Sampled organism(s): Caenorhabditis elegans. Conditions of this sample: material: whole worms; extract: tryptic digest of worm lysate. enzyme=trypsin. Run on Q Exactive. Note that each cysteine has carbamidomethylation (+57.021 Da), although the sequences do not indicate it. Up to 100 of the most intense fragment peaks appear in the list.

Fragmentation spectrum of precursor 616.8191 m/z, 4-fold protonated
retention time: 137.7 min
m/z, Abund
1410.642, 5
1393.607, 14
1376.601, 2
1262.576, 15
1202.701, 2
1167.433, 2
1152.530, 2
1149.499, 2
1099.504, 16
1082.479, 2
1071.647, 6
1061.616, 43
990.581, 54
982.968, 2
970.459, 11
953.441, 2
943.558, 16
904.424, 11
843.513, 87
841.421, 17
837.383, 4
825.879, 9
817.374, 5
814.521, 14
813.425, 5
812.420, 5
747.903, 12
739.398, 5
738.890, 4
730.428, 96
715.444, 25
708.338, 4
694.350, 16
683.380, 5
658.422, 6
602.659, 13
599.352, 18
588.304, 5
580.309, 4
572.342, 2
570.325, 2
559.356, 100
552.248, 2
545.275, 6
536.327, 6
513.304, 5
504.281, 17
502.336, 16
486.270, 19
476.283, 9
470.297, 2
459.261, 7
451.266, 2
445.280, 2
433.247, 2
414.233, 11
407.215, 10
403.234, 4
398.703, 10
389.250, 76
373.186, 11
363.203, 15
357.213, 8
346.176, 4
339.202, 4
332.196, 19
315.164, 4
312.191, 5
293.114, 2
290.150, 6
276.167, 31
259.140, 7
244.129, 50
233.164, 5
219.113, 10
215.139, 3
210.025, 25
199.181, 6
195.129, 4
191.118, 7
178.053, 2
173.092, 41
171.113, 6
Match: LIHSENFEEYMKEVGVGLITR
Confidence: confident
Intensity explained: 42%
Bonds covered: 16 of 20
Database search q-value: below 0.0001
Source protein: Fatty acid-binding protein homolog 6 (lbp-6, O01812)
Precursor neutral mass: 2463.247 Da
Order not fixed by the main ion series: L1-S4, T20-R21
Peak annotations: 276.167 -> y2 | 389.250 -> y3 | 195.129 -> y3^2 | 502.336 -> y4 | 559.356 -> y5 | 658.422 -> y6 | 715.444 -> y7 | 814.521 -> y8 | 943.558 -> y9 | 1071.647 -> y10 | 536.327 -> y10^2 | 1202.701 -> y11 | 683.380 -> y12^2 | 747.903 -> y13^2 | 812.420 -> y14^2 | 451.266 -> b4 | 580.309 -> b5 | 694.350 -> b6 | 841.421 -> b7 | 970.459 -> b8 | 1099.504 -> b9 | 1262.576 -> b10 | 1393.607 -> b11 | 825.879 -> b13^2 | 259.140 -> y2-NH3 | 738.890 -> y13-H2O^2 | 739.398 -> y13-NH3^2 | 1082.479 -> b9-NH3 | 199.181 -> a2 | 813.425 -> a7 | 339.202 -> int. KEV-H2O | 357.213 -> int. KEV | 414.233 -> int. KEVG | 552.248 -> int. EYMK
Probable co-eluting peptide: TAAFLLPIMTR (2+, m/z 617.35): 173.092 -> b2 | 244.129 -> b3 | 504.281 -> b5 | 730.428 -> y6 | 843.513 -> y7 | 990.581 -> y8 | 1061.616 -> y9